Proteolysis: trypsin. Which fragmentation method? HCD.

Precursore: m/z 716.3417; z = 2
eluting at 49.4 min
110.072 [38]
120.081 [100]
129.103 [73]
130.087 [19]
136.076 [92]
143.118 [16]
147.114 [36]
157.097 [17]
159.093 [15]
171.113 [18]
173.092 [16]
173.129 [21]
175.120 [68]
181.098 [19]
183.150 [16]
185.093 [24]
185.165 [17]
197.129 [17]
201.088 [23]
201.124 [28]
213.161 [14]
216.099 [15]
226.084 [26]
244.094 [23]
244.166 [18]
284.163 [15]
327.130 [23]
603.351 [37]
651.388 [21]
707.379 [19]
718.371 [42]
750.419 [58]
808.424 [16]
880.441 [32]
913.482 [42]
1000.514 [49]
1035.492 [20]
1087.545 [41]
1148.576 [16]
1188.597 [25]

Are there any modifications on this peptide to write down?
No, none.

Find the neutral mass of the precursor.
In daltons, 1430.669, from (m/z − 1.00728) × 2.

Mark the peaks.
y1 (175.120), y5 (603.351), y6 (750.419), y7 (913.482), y8 (1000.514), y9 (1087.545), y10 (1188.597), b2 (244.094), b2-H2O (226.084), b3-H2O (327.130), a2 (216.099), int. LV-CO (185.165), int. LV (213.161), immonium F (120.081), immonium Y (136.076)

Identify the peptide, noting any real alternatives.
ENTSSYFSELVR
Confidence: very high

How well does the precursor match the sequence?
+0.7 ppm, based on a calculated m/z of 716.3412.